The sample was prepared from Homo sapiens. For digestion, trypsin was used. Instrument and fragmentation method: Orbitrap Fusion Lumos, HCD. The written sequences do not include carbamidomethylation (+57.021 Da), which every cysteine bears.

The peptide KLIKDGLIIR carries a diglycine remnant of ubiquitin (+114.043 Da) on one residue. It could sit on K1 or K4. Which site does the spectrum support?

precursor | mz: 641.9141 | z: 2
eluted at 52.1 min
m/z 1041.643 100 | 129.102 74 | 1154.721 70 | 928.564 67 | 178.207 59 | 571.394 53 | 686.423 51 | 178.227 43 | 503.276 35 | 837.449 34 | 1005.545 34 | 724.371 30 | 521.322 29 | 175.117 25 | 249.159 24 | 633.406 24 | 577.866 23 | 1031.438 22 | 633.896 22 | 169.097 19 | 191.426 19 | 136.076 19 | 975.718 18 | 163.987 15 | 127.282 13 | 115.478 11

The site turns out to be K4: KLIK[GG]DGLIIR. The signal assigned to y7 at 928.564, y8 at 1041.643 and y9 at 1154.721 is compatible with K4 and not with K1.

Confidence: 0.99
Ions assigned: 175.12 is y1, 521.32 is y8²⁺, 571.39 is y5, 577.87 is y9²⁺, 633.41 is precursor-NH3²⁺, 686.42 is y6, 928.56 is y7, 1041.64 is y8, 1154.72 is y9